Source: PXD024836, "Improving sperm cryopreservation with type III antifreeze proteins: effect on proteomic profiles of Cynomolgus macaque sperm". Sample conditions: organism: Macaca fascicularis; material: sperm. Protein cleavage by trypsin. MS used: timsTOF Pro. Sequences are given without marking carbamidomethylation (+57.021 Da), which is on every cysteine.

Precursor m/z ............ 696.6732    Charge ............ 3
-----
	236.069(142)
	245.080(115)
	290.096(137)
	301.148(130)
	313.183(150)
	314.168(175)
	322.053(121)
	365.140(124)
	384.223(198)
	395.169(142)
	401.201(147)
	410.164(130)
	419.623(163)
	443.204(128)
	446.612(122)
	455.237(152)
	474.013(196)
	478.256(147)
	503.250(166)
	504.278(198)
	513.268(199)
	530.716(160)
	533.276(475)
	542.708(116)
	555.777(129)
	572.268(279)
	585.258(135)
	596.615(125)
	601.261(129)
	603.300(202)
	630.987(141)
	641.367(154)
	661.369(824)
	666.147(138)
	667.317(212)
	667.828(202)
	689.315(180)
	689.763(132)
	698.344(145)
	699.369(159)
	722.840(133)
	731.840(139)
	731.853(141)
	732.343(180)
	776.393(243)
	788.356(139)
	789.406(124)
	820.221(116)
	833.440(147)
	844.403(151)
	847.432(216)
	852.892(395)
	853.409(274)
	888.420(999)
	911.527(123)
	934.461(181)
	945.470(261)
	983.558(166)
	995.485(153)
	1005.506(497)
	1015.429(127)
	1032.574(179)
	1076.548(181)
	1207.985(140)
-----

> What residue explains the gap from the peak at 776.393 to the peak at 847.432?
Delta = 71.039; match: alanine (A) (residue mass 71.037).

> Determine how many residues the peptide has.
It has 20 residues.

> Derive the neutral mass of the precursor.
The expression (m/z − 1.00728) × 3 evaluates to 2086.998 Da.

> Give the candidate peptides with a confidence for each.
GAALAELEEQAASADKPNFR
Confidence: very high

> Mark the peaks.
888.420 (y16++) | 661.369 (y5+) | 1005.506 (y9+) | 533.276 (y4+) | 852.892 (y15++) | 776.393 (y6+) | 847.432 (y7+) | 667.317 (y12++) | 513.268 (b6+) | 384.223 (b5+) | 934.461 (y8+) | 1076.548 (y10+) | 314.168 (int. LAE) | 503.250 (y9++) | 844.403 (y15-NH3++) | 313.183 (b4+) | 731.853 (y13++) | 722.840 (y13-H2O++) | 301.148 (int. AASA)

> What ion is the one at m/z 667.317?
m/z 667.317 corresponds to y12++, i.e. the last 12 residues (EQAASADKPNFR), charge 2+.

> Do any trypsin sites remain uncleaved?
None present.

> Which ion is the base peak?
Ion: y16++. m/z: 888.420. Corresponds to the last 16 residues (AELEEQAASADKPNFR), charge 2+.

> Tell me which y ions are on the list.
y4, y5, y6, y7, y8, y9, y10, y12, y13, y15 and y16.